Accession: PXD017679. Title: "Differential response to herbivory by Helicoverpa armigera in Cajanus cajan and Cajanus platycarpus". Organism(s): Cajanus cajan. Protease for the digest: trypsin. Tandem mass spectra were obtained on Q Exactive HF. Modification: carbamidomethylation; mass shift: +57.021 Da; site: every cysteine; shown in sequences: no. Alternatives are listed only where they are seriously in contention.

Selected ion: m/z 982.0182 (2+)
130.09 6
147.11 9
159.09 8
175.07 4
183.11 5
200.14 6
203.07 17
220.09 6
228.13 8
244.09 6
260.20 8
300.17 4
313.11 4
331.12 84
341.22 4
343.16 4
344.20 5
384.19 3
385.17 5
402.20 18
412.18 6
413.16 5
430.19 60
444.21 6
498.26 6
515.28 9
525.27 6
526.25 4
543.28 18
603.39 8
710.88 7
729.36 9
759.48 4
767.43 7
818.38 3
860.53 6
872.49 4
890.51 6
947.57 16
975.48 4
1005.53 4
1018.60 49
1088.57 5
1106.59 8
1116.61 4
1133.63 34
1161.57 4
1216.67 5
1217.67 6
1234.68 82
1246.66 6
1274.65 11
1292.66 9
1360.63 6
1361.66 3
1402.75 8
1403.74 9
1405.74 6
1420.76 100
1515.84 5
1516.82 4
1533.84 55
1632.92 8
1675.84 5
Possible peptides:
* SDQVLWTDASTRPFVIK (99%)
Mods: none; Calculated mass: 1962.0211 Da; Mass error: +0.4 ppm; Matched intensity: 86%; Cleavages seen: 13 of 16; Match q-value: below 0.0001; From protein: peroxidase (KK1_022958, A0A151T0N8); Organism: Cajanus cajan; Precursor neutral mass: 1962.022 Da
Labelled peaks: y12+ = 1420.76; b3+ = 331.12; y11+ = 1234.68; b4+ = 430.19; y13+ = 1533.84; y9+ = 1018.60; y10+ = 1133.63; a4+ = 402.20; b5+ = 543.28; b2+ = 203.07; y8+ = 947.57; b6+ = 729.36; y12-NH3+ = 1403.74; a5+ = 515.28; y1+ = 147.11; y14+ = 1632.92; y2+ = 260.20; y5+ = 603.39; imm(W) = 159.09; y12-H2O+ = 1402.75; QV internal = 228.13; y13++ = 767.43; y12++ = 710.88; DQ internal = 244.09; y1-NH3+ = 130.09; b5-H2O+ = 525.27; b4-H2O+ = 412.18; QV-CO internal = 200.14; y7+ = 860.53; PFV internal = 344.20; y13-H2O+ = 1515.84; b4-NH3+ = 413.16; y11-H2O+ = 1216.67; b3-H2O+ = 313.11; y13-NH3+ = 1516.82; LW internal = 300.17; b5-NH3+ = 526.25; QVL internal = 341.22; DQV internal = 343.16; a2+ = 175.07; y6+ = 759.48; y10-NH3+ = 1116.61